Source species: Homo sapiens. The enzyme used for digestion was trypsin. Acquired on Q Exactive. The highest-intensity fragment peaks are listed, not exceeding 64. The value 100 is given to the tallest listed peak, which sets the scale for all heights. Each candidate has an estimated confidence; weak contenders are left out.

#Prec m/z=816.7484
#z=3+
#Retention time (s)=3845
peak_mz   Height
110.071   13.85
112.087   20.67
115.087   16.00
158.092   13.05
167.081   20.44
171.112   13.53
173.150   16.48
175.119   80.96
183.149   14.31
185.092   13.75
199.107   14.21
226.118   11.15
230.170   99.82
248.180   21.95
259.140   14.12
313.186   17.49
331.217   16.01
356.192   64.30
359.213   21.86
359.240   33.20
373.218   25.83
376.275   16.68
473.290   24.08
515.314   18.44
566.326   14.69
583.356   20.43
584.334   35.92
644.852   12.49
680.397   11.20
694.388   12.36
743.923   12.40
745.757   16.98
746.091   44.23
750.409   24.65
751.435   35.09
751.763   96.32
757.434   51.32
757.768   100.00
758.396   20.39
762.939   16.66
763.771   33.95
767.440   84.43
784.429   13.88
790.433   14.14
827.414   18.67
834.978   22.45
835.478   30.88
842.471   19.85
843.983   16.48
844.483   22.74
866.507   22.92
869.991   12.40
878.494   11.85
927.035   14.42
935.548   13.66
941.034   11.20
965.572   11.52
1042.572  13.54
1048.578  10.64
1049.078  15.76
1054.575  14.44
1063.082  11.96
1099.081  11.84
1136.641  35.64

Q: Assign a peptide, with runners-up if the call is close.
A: (tmt)-ERS(ph)PS(ph)PLRGNVVPSPLPTR
Posterior probability: 99%

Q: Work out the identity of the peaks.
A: 112.087 [immonium R-NH3], 158.092 [y(1)-NH3], 175.119 [y(1)], 230.170 [whole tag], 259.140 [y(2)-NH3], 313.186 [NVV internal], 331.217 [a(1)], 356.192 [y(3)-NH3], 359.213 [b(1)], 373.218 [y(3)], 515.314 [b(2)], 566.326 [y(5)-NH3], 583.356 [y(5)], 584.334 [b(3)-H3PO4], 750.409 [y(7)-NH3], 767.440 [y(7)], 834.978 [y(16)-H3PO4++], 835.478 [y(16)-H3PO4++ 13C], 866.507 [y(8)], 965.572 [y(9)], 1136.641 [y(11)]

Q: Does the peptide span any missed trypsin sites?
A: The chain stayed uncut after R2 and R8, which makes 2.

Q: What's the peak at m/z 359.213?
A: The signal at m/z 359.213 corresponds to b(1), namely the first residue (E), charge 1+.

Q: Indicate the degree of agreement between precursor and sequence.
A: Theory gives m/z 816.7503; the error is then -2.3 ppm.

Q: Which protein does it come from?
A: Calcium-regulated heat-stable protein 1 (CARHSP1, Q9Y2V2), residues 28 to 46.